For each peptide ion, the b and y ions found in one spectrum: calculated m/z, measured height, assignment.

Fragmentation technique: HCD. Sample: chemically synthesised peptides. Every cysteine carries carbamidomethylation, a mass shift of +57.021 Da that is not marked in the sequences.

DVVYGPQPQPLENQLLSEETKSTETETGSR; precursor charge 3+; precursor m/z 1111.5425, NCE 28
175.119=131 "y1"
215.103=442 "b2"
314.171=350 "b3"
420.220=82 "y4"
477.234=35 "b4"
534.256=63 "b5"
650.310=95 "y6"
771.350=107 "y14++"
779.353=68 "y7"
827.892=45 "y15++"
856.420=34 "b8"
880.401=60 "y8"
948.463=51 "y17++"
967.433=210 "y9"
1070.006=78 "y19++"
1095.528=66 "y10"
1175.074=841 "y21++"
1196.575=81 "y11"
1287.630=999 "y23++"
1325.618=46 "y12"
1400.186=133 "y25++"
1454.661=40 "y13"
1510.228=89 "y27++"
1541.693=117 "y14"
1654.777=67 "y15"

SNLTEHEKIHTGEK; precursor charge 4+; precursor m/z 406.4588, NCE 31
147.113=555 "y1"
202.082=611 "b2"
217.616=27 "y4++"
276.155=49 "y2"
286.145=351 "y5++"
315.166=39 "b3"
333.177=313 "y3"
342.687=80 "y6++"
360.193=255 "y9+++"
397.204=640 "b10+++"
403.207=184 "y10+++"
406.735=208 "y7++"
416.214=130 "b4"
430.886=174 "b11+++"
434.225=798 "y4"
436.890=602 "y11+++"
471.256=208 "y8++"
474.584=394 "y12+++"
539.786=999 "y9++"
571.283=524 "y5"
595.302=332 "b10++"
604.307=362 "y10++"
645.826=193 "b11++"
654.831=692 "y11++"
684.367=218 "y6"
711.373=72 "y12++"
812.462=194 "y7"
941.505=174 "y8"

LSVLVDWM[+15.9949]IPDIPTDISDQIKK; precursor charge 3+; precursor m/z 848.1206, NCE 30
147.113=103 "y1"
201.123=202 "b2"
300.192=407 "b3"
413.276=216 "b4"
516.350=71 "y4"
572.814=686 "y10++"
629.356=118 "y11++"
718.409=159 "y6"
735.396=433 "y13++"
791.938=111 "y14++"
831.493=115 "y7"
865.456=125 "y15++"
946.520=119 "y8"
958.495=186 "y16++"
960.486=167 "b8"
1016.009=273 "y17++"
1047.568=109 "y9"
1065.543=231 "y18++"
1122.085=147 "y19++"
1144.621=999 "y10"
1257.705=112 "y11"
1469.785=929 "y13"
1582.869=62 "y14"

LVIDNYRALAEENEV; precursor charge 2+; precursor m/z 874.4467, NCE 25
118.086=22 "y1"
213.160=978 "b2"
247.129=162 "y2"
326.244=139 "b3"
361.172=297 "y3"
441.271=87 "b4"
490.214=216 "y4"
555.314=54 "b5"
565.322=44 "b10++"
619.257=185 "y5"
629.843=136 "b11++"
690.294=226 "y6"
694.364=233 "b12++"
718.377=45 "b6"
751.386=282 "b13++"
768.370=96 "y13++"
803.378=45 "y7"
815.907=903 "b14++"
874.478=735 "b7"
945.515=211 "b8"
1030.516=149 "y9"
1058.599=999 "b9"
1129.636=774 "b10"
1193.580=97 "y10"
1258.679=655 "b11"
1307.623=97 "y11"
1387.722=450 "b12"
1422.650=239 "y12"
1501.765=180 "b13"
1535.734=189 "y13"

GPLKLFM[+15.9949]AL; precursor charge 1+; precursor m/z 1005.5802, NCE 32
155.081=264 "b2"
268.166=402 "b3"
350.174=55 "y3"
396.261=444 "b4"
497.243=35 "y4"
509.345=999 "b5"
610.327=42 "y5"
656.413=575 "b6"
738.422=259 "y6"
803.448=243 "b7"
874.486=268 "b8"

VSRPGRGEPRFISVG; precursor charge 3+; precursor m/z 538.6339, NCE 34
175.108=285 "y2"
187.108=284 "b2"
262.140=90 "y3"
327.196=319 "b6++"
343.209=199 "b3"
420.228=999 "b8++"
481.259=86 "y9++"
636.346=750 "y12++"
775.446=593 "y7"
961.510=107 "y9"

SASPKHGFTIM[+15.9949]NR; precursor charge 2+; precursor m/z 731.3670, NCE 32
159.076=75 "b2"
175.119=264 "y1"
246.108=89 "b3"
496.243=648 "y8++"
608.816=999 "y10++"
652.332=502 "y11++"
797.397=132 "y6"
854.419=947 "y7"
991.478=723 "y8"
1119.573=92 "y9"